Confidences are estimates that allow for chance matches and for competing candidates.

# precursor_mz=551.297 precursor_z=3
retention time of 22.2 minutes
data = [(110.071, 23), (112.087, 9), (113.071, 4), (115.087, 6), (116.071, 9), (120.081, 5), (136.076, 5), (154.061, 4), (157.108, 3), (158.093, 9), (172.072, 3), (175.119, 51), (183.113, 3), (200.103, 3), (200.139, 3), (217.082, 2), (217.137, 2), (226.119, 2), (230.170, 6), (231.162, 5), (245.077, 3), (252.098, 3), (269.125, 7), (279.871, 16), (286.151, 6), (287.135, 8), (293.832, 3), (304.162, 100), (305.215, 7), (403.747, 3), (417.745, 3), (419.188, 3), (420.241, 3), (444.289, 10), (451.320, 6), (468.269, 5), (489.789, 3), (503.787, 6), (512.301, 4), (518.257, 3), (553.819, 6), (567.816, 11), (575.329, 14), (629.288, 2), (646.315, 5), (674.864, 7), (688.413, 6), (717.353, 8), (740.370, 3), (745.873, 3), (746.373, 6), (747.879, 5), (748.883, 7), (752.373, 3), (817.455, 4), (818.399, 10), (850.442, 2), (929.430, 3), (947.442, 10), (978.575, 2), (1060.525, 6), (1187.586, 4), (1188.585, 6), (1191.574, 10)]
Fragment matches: 175.119: y1+ +R, 304.162: y2+ +E, 419.188: y3+ +D, 518.257: y4+ +V, 646.315: y5+ +Q, 717.353: y6+ +A, 818.399: y7+ +T, 947.442: y8+ +E, 1060.525: y9+ +I, 1191.574: y10+ +M, 231.162: b1++ +(+304.21)-R, 417.745: b4++ +MIE, 468.269: b5++ +T, 503.787: b6++ +A, 567.816: b7++ +Q, 674.864: b9++ +VD, 157.108: y1-H2O+, 158.093: y1-NH3+, 286.151: y2-H2O+, 287.135: y2-NH3+, 629.288: y5-NH3+, 929.430: y8-H2O+, 575.329: b2-NH3+, 688.413: b3-NH3+, 817.455: b4-NH3+, 200.103: internal-AQ, 217.082: internal-DE-CO, 245.077: internal-DE, 112.087: R-NH3 immonium, 305.215: tag ion
Possible sequences: {"(+304.21)-RMIETAQVDER": 0.99}
Mods: a TMTpro tag on the N-terminus
Molecular formula: C62[13C]7H119N19[15N]2O23S
Calculated mass: 1650.8684 Da
Cleavages seen: 10 of 10
Protein: Ras-related protein Rab-21 (RAB21, Q9UL25)
Residues: 179-189

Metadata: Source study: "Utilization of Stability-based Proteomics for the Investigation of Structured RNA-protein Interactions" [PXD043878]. The sample analysed here came from Homo sapiens. Sample details: strain: LNCaP; material: nuclear lysate. enzyme=trypsin. Spectra were acquired by HCD fragmentation; the instrument was Orbitrap Exploris 480.